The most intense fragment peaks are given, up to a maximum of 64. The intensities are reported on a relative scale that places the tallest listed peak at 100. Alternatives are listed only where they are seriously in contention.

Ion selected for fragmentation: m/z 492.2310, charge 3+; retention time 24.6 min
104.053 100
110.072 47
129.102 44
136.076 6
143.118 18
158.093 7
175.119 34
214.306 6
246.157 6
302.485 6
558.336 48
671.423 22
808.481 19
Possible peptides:
1. MGDM[+15.9949]SEHIAQLAR (0.45)
2. M[+15.9949]GDMSEHIAQLAR (0.45)
The doubt is over which residue is modified.
Measured neutral mass: 1473.671 Da
Peak annotations, taking the likeliest candidate: imm(M) = 104.053, y5 = 558.336, imm(H) = 110.072, y1 = 175.119, y6 = 671.423, y7 = 808.481, y1-NH3 = 158.093, y2 = 246.157

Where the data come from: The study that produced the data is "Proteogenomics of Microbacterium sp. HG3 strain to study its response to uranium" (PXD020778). Sample origin: Microbacterium sp. Sample details: strain: HG3. The proteins underwent trypsin digestion. The instrument used was Q Exactive HF.